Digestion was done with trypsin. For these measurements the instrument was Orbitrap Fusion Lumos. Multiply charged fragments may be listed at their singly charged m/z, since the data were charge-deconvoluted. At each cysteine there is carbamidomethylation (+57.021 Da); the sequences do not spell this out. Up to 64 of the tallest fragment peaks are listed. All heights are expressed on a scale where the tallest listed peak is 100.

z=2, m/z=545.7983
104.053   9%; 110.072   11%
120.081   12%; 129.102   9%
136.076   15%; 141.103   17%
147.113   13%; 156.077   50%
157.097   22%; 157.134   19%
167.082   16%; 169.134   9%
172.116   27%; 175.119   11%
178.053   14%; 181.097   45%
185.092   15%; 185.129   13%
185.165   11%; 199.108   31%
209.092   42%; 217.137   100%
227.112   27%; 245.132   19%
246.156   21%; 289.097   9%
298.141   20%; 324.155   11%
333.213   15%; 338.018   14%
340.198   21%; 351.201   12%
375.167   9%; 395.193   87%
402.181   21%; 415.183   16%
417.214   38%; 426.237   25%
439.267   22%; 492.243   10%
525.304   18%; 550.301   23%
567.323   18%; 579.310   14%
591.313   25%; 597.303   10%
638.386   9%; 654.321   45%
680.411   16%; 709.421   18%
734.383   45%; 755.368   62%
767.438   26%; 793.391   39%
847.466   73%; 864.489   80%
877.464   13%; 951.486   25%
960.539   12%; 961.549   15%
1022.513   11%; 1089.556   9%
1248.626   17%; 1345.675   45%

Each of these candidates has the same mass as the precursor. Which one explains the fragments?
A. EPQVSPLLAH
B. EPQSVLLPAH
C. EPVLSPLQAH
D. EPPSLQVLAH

The answer is EPPSLQVLAH, option D.

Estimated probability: 0.99
Identified fragments: [(110.07, "H immonium"), (156.08, "y1+"), (199.11, "a2+"), (209.09, "b2-H2O+"), (227.11, "y2+"), (324.16, "b3+"), (340.20, "y3+"), (426.24, "int PSLQ"), (439.27, "y4+"), (525.30, "int PSLQV"), (550.30, "y5-NH3+"), (567.32, "y5+"), (638.39, "int PSLQVL"), (680.41, "y6+"), (734.38, "b7-NH3+"), (767.44, "y7+"), (847.47, "b8-NH3+"), (864.49, "b8+"), (961.55, "y9+")]